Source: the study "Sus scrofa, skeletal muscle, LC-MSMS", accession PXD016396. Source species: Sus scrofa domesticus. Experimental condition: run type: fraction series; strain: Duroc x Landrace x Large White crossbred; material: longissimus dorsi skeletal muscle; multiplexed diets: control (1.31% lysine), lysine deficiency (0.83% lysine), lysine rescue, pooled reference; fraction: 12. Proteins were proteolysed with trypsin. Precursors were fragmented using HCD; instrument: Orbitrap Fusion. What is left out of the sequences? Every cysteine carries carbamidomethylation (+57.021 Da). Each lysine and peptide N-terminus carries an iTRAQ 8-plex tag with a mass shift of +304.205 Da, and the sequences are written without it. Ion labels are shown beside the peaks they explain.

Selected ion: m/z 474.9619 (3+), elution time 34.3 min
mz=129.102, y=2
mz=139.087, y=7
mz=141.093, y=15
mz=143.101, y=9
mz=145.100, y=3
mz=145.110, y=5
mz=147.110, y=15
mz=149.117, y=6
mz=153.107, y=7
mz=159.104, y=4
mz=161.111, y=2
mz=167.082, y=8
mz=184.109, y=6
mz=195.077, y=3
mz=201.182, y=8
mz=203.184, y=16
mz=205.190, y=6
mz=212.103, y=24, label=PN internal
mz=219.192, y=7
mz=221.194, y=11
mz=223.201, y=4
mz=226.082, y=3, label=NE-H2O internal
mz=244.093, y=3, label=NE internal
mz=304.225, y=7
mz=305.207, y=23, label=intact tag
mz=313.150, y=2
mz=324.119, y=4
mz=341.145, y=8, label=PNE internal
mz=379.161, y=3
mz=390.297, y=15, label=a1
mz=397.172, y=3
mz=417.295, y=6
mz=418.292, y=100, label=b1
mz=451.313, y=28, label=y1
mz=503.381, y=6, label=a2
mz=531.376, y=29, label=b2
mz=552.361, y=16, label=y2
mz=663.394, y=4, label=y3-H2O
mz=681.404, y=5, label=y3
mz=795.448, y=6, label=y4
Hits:
#1 IIPNETK (prob. 50%)
#2 LIPNETK (prob. 50%)
These differ only by I and L, which have the same mass.
Precursor neutral mass: 1421.864 Da